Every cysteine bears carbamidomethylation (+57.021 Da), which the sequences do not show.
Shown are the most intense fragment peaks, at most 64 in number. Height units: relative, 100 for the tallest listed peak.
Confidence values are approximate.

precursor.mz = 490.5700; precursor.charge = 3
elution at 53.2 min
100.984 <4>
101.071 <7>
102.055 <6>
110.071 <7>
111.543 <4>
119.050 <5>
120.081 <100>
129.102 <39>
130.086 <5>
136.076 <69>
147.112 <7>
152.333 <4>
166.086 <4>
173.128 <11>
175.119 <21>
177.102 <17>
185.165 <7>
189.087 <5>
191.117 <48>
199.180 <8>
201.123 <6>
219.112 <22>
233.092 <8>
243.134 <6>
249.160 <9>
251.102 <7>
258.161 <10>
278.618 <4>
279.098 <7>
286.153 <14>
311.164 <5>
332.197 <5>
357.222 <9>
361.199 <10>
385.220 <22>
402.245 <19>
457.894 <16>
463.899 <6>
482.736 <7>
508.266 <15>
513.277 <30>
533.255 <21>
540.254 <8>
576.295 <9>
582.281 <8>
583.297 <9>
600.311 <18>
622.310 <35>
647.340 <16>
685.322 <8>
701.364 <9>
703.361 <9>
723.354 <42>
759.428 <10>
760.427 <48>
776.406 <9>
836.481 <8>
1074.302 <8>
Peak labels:
ion	m/z
y1	175.119
y2	361.199
y3	508.266
y4	622.310
y5	723.354
b2	286.153
b3	385.220
b4	513.277
b5	600.311
a3	357.222
immonium Q	101.071
immonium E	102.055
immonium F	120.081
Possible identities:
- REVQSM(ox)TNFWR (confidence 99%)
Error: +0.0 ppm | Backbone bonds with an ion: 9 of 10 | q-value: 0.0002 | Species: Drosophila melanogaster | Stretches of unproven order: R1-E2

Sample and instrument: The sample under study is from Drosophila melanogaster. Sample details: strain: w1118; material: sperm from seminal vesicles; time: 7 days old; medium: cornmeal medium. Digestion enzyme: trypsin. Acquisition instrument: Q Exactive.